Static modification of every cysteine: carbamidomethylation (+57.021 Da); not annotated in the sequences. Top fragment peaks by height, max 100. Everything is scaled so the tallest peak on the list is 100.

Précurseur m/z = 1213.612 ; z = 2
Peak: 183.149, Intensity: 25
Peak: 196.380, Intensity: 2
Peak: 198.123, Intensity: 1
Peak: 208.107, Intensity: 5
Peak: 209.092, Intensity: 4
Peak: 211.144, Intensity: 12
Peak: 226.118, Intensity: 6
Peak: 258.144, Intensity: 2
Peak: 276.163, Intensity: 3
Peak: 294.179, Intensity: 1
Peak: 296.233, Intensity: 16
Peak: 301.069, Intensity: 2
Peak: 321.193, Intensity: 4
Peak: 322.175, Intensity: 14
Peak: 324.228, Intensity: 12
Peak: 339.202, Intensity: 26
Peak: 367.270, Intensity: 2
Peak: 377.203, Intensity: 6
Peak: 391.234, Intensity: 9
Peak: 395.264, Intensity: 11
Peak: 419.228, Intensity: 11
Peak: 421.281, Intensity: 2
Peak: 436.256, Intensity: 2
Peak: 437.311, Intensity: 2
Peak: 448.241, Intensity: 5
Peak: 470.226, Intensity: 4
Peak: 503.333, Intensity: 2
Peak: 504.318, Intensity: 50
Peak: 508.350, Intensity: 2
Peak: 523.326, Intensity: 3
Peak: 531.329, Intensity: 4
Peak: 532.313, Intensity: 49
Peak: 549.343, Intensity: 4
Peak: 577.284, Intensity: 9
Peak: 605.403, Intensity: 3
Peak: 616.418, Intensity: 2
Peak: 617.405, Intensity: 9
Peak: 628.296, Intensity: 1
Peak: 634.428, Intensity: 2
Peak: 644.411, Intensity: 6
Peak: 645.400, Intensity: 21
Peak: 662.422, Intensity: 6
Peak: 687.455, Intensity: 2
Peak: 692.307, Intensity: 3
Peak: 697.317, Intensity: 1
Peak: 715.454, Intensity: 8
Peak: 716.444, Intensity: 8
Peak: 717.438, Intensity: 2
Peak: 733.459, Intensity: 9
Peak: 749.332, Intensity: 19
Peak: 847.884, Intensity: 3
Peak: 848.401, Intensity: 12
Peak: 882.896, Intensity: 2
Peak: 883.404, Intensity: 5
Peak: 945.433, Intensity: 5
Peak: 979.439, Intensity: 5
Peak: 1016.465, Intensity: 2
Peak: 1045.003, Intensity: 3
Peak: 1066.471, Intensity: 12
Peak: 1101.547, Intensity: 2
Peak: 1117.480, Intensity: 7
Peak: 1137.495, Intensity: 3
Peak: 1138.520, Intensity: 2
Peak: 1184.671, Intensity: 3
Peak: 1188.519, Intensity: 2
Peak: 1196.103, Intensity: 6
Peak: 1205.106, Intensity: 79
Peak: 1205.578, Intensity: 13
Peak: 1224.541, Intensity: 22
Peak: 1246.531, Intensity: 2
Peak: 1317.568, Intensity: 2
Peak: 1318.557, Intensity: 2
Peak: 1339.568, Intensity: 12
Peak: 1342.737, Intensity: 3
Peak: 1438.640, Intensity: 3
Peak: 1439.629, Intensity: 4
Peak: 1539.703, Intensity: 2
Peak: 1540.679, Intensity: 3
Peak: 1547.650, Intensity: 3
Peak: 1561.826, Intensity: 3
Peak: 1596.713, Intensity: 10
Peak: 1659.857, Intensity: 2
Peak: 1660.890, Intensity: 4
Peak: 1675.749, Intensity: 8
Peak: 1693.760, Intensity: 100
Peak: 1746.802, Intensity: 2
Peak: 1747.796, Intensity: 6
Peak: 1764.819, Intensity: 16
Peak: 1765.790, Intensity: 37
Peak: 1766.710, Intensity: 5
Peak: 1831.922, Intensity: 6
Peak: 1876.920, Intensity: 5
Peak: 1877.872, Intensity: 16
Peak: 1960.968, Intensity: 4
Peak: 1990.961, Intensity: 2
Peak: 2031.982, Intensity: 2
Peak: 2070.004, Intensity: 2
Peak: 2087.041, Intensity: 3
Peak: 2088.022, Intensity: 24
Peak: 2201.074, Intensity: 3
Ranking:
#1 QPLPIIAPGTVDSASMVGDEATEK | 99%
Mods: none; Molecular formula: C104H172N26O38S; Theoretical neutral mass: 2425.2047 Da; Bond coverage: 18 of 23; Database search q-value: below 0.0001; Protein's organism: Sordaria macrospora; Stretches of unproven order: Q1-P2, G9-T10, S13-A14, T22-K24
Peak assignments:
183.149: internal PL-CO
198.123: a2
208.107: b2-H2O
209.092: b2-NH3
211.144: internal PL
226.118: b2
258.144: y2-H2O
321.193: b3-H2O
322.175: b3-NH3
324.228: internal LPI
339.202: b3
377.203: y3
395.264: internal PIIA
419.228: b4-NH3
421.281: internal PLPI
436.256: b4
437.311: internal LPII
448.241: y4
470.226: internal PGTVD
531.329: b5-H2O
532.313: b5-NH3
549.343: b5
577.284: y5
605.403: internal PLPIIA
634.428: a6
644.411: b6-H2O
645.400: b6-NH3
662.422: b6
692.307: y6
715.454: b7-H2O
733.459: b7
749.332: y7
848.401: y8
882.896: y18 2+
979.439: y9
1066.471: y10
1184.671: b12-H2O
1205.106: prec-NH3 2+
1224.541: y12
1339.568: y13
1342.737: b14-H2O
1438.640: y14
1596.713: y16
1675.749: y17-H2O
1693.760: y17
1746.802: y18-H2O
1831.922: b19-H2O
1877.872: y19
1960.968: b20-H2O
1990.961: y20
2070.004: y21-H2O
2088.022: y21

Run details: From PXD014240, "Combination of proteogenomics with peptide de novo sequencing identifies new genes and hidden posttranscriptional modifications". Sample species: Sordaria macrospora. Conditions of this sample: strain: R19027 (wild type); genotype: wild type; genome: PRJNA391581; material: mycelium; time: 7 days; medium: BMM liquid medium; method: trypsin digestion, pH 8. Proteolytic enzyme: trypsin.